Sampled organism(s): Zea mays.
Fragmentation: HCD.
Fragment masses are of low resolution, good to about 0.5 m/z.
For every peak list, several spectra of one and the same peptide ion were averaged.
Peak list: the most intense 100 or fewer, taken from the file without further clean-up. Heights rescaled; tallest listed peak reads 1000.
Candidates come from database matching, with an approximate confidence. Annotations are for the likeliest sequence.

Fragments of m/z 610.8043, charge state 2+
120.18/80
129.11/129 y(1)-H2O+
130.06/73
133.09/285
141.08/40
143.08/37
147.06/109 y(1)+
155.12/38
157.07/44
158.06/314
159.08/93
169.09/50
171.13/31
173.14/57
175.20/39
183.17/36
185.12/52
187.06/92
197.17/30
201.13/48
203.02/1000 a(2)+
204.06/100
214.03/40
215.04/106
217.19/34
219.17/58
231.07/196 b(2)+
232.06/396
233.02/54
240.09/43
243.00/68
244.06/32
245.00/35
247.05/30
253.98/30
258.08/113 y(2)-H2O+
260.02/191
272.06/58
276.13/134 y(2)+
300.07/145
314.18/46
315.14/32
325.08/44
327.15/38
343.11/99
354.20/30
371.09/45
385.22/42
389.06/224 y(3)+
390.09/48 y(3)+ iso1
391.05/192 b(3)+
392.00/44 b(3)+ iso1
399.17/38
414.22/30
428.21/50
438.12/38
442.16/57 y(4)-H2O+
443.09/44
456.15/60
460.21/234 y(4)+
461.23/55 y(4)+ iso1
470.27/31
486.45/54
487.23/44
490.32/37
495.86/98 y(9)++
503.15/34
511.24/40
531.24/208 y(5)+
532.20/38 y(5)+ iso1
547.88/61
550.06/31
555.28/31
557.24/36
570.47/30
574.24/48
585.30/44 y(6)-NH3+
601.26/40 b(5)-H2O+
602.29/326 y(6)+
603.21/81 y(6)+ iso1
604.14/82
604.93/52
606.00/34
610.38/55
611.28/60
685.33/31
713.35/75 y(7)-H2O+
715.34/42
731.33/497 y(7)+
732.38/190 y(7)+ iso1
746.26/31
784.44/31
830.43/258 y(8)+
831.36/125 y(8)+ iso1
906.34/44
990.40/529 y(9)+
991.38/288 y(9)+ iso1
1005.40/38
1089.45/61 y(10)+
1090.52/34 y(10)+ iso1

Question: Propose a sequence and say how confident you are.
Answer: MVC[Carbamidomethyl]VEAAAIEK - confident

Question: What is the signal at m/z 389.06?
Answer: The annotation at m/z 389.06 is y(3)+, which stands for the last 3 residues (IEK), charge 1+.

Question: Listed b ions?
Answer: b2 and b3.

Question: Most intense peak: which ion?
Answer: m/z 203.02 is labelled a(2)+, which refers to the first 2 residues (MV), charge 1+, minus CO.

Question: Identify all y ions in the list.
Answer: y1, y2, y3, y4, y5, y6, y7, y8, y9 and y10.